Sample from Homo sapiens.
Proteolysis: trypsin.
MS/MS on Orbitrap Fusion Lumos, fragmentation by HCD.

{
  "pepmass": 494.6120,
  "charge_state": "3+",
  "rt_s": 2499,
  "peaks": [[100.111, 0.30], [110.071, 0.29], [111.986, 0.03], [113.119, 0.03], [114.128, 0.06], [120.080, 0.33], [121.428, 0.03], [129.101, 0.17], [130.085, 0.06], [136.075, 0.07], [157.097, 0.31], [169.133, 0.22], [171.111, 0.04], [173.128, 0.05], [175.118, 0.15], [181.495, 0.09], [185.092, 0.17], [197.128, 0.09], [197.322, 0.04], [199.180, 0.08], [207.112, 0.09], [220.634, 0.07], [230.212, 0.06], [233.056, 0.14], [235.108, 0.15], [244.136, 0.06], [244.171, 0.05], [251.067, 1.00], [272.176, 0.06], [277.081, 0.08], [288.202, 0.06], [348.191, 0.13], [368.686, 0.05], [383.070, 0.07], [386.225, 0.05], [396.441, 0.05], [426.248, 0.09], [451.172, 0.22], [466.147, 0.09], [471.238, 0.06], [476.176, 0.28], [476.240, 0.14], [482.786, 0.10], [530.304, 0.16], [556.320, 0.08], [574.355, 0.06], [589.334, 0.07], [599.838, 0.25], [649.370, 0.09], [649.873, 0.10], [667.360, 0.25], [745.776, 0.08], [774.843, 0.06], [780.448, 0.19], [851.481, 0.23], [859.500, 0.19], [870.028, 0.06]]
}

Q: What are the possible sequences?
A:
1. SPVSFLALHNQIR 99%

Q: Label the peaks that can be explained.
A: 110.07 -> immonium H | 120.08 -> immonium F | 157.10 -> a_2 | 175.12 -> y_1 | 185.09 -> b_2 | 288.20 -> y_2 | 348.19 -> int SFL | 426.25 -> y_7^2 | 482.79 -> y_8^2 | 530.30 -> y_4 | 556.32 -> y_9^2 | 599.84 -> y_10^2 | 649.37 -> y_11^2 | 649.87 -> y_11^2 M+1 | 667.36 -> y_5 | 780.45 -> y_6 | 851.48 -> y_7

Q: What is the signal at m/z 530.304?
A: m/z 530.304, ion y_4, the last 4 residues (NQIR), charge 1+.